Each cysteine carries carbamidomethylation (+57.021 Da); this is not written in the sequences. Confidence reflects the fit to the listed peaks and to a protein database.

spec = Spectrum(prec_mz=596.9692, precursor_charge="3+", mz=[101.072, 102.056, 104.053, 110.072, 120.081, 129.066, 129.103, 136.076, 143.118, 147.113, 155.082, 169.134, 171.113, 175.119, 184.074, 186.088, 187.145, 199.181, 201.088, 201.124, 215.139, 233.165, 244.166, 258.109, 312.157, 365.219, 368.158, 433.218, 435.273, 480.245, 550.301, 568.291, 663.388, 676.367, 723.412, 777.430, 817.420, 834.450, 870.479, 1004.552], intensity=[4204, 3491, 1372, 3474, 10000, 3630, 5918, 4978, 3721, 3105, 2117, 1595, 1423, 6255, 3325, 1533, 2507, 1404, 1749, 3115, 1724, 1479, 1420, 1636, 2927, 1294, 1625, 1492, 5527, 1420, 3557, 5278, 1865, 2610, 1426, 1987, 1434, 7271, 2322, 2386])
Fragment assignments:
m/z 101.072: a2
m/z 102.056: E immonium
m/z 120.081: F immonium
m/z 129.066: b2
m/z 143.118: int. GL-28
m/z 171.113: int. GL
m/z 175.119: y1
m/z 186.088: int. GAG
m/z 201.088: int. AE
m/z 258.109: b3
m/z 368.158: b5-18
m/z 435.273: y3
m/z 550.301: y4
m/z 663.388: y5
m/z 777.430: y6
m/z 817.420: y7-17
m/z 834.450: y7
m/z 1004.552: y9
Proposed peptides:
  GAEGAGAEAAGLGNLDFLR (confident, 99%)
Error: +3.1 ppm; Matched intensity: 53%; Cleavages seen: 9 of 18; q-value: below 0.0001; Neutral mass: 1787.886 Da

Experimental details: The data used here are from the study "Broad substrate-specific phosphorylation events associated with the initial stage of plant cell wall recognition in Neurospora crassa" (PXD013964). Derived from Neurospora crassa. Conditions of this sample: strain: FGSC 2489; genotype: wild type; medium: Vogel's salts, pre-grown on 2% sucrose; treatment: cellobiose; dose: 0.5%; time: 2 minute. Digest: trypsin. What were the spectra measured on? Q Exactive.